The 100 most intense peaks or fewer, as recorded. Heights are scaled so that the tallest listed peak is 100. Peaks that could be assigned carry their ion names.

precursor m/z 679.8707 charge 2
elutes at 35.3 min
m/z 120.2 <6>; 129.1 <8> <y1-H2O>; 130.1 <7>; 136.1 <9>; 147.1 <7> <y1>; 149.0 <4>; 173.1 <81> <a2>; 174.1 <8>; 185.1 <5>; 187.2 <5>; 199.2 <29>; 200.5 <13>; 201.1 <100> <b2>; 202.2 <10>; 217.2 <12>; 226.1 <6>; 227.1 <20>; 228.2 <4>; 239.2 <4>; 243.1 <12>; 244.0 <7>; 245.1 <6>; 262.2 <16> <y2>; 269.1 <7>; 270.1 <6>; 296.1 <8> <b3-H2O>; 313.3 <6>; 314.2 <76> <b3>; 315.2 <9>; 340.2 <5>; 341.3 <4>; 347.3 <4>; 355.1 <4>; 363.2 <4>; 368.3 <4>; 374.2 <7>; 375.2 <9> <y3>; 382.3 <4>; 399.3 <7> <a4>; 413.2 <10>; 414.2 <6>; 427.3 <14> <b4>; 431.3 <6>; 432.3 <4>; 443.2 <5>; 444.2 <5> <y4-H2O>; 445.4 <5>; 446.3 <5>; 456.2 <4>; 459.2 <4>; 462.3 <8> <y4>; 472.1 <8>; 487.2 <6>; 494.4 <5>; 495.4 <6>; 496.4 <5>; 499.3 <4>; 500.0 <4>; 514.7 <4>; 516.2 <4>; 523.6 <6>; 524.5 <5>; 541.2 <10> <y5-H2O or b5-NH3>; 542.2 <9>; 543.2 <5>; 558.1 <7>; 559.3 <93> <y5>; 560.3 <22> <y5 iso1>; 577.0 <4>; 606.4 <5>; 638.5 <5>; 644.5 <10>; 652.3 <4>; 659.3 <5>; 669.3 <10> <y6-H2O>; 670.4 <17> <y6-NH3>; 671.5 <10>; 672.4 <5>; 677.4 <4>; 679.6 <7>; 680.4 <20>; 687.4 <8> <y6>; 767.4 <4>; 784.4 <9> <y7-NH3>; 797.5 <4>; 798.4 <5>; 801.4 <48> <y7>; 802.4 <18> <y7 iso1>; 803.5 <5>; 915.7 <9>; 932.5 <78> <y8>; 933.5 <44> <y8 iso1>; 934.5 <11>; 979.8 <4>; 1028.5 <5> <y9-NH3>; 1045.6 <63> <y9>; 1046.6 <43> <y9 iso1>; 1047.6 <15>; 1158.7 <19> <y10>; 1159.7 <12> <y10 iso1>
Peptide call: SLIIMNQPSLDK
How sure: confident, 99%
PTMs: none; Molecular formula: C59H103N15O19S; Monoisotopic mass: 1357.7275 Da; Explained intensity: 63%; Cleavages seen: 10 of 11; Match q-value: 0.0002; Protein: Pyruvate ferredoxin/flavodoxin oxidoreductase family protein (DVU_3347, Q725S7); Taxon: Nitratidesulfovibrio vulgaris; Neutral mass: 1357.727 Da

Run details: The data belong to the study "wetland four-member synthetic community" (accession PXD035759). Recorded for this sample: organism: Ruminiclostridium cellulolyticum + Desulfovibrio vulgaris + Methanospirillum hungatei + Methanosaeta concilii; strain: H10 + Hildenborough + JF-1 + GP6; material: cells (quad-culture cell pellet); medium: modified VM medium with 10 g/L cellulose. Cleaved with trypsin. How were the spectra acquired? On LTQ Orbitrap Elite, using HCD. Fragment masses are of low resolution, good to about 0.5 m/z.